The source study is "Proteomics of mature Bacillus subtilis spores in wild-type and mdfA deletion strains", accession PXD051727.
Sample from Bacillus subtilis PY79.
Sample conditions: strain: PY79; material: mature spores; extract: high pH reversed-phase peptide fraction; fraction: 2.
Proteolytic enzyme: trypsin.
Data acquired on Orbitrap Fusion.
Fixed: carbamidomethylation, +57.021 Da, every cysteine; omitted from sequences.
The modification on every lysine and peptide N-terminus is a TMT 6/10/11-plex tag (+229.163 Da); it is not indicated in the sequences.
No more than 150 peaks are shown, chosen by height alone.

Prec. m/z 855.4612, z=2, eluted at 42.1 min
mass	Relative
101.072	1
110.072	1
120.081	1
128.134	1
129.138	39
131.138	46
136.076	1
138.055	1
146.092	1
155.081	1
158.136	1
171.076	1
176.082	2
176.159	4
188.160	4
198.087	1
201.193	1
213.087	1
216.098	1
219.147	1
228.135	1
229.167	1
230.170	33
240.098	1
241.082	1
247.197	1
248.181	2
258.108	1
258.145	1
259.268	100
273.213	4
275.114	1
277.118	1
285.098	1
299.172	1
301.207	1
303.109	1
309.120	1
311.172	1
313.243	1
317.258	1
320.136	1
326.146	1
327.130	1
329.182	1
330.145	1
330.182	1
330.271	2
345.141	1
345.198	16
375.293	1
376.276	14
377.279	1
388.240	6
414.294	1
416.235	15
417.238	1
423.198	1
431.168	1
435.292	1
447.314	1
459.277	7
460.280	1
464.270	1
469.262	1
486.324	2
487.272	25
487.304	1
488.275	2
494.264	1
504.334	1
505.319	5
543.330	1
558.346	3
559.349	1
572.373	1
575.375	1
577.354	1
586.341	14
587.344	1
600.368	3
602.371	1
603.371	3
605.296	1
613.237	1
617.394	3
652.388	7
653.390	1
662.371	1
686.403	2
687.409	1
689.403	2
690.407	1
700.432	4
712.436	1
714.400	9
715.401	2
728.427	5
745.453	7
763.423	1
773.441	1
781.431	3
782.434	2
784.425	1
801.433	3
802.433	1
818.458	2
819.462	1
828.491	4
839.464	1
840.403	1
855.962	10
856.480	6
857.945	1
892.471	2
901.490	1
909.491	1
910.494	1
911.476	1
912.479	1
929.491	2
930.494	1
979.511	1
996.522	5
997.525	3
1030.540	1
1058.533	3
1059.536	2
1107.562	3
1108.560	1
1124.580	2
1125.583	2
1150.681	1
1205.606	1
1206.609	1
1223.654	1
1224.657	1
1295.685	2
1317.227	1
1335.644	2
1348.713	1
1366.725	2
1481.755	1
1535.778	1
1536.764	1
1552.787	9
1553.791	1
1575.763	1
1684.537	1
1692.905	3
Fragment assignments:
131.138	reporter ion
129.138	reporter ion
230.170	tag ion
487.272	b3
345.198	b1
416.235	b2
376.276	y1
586.341	b4
714.400	b5
652.388	y3
459.277	a3
388.240	a2
505.319	y2
996.522	y6
558.346	a4
781.431	y4
801.433	b6
1107.562	y7-NH3
1058.533	b8
997.525	y6 M+1
1125.583	y7 M+1
929.491	b7
488.275	b3 M+1
1124.580	y7
1059.536	b8 M+1
892.471	y5-NH3
782.434	y4 M+1
686.403	a5
715.401	b5 M+1
930.494	b7 M+1
417.238	b2 M+1
909.491	y5
653.390	y3 M+1
1206.609	b9 M+1
901.490	a7
216.098	internal-QS
587.344	b4 M+1
120.081	Imm-F
1223.654	y8
1224.657	y8 M+1
1205.606	b9
911.476	b7-H2O
912.479	b7-H2O M+1
1030.540	a8
910.494	y5 M+1
559.349	a4 M+1
258.108	internal-QE
101.072	Imm-Q
487.304	y2-H2O
687.409	a5 M+1
345.141	internal-SQE
1108.560	y7-NH3 M+1
228.135	internal-VQ
327.130	internal-SQE-H2O
198.087	internal-QS-H2O
460.280	a3 M+1
377.279	y1 M+1
469.262	b3-H2O
802.433	b6 M+1
299.172	internal-AVQ
763.423	y4-H2O
773.441	a6
240.098	internal-QE-H2O
128.134	reporter ion
277.118	internal-EF
Best candidate: DAAVQSQEFEK - 0.99
Modified residues: only the fixed ones
Monoisotopic mass: 1708.9038 Da
Mass error: +2.4 ppm
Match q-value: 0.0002
From protein: Negative regulator of genetic competence ClpC/MecB (clpC, P37571)
Position in protein: 428-438
Residues whose order the peaks leave open: none